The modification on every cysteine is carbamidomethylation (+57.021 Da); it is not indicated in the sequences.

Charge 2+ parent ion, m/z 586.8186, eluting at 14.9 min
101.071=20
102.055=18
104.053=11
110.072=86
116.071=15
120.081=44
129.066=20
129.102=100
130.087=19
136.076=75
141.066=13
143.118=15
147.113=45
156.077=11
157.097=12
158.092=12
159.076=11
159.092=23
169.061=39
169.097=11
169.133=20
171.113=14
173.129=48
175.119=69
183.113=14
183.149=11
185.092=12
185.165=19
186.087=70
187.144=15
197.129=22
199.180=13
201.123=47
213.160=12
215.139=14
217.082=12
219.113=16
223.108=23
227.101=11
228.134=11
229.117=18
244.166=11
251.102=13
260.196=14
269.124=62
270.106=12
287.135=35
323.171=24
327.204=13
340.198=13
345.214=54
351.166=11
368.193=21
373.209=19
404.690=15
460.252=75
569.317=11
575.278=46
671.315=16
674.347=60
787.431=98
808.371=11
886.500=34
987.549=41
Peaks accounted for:
mz,ion
175.119,y1
460.252,y4
575.278,y5
674.347,y6
787.431,y7
886.500,y8
987.549,y9
186.087,b2
287.135,b3
169.061,b2-NH3
269.124,b3-H2O
270.106,b3-NH3
368.193,b4-H2O
158.092,a2
101.071,immonium Q
102.055,immonium E
Match: GQTVLVDGVER - 0.99
Mods: none
Formula: C49H85N15O18
Calculated mass: 1171.6197 Da
Matched intensity: 40%
Backbone bonds with an ion: 7 of 10
Source protein: Acetyl-CoA acetyltransferase (ERG10, P41338)
Protein positions: 138-148
Organism: Saccharomyces cerevisiae
Order not shown by the fragments: G1-Q2, G8-E10

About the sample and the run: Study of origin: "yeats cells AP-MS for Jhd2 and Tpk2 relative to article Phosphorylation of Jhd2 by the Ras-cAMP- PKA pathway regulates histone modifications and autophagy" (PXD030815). Derived from Saccharomyces cerevisiae. Experimental condition: material: affinity-purified protein complexes from cell lysate; medium: YPD rich medium; time: grown to OD600 1.0; extract: anti-FLAG or IgG bead affinity purification, on-bead trypsin digest. Protease: trypsin. These are HCD spectra acquired on Q Exactive HF.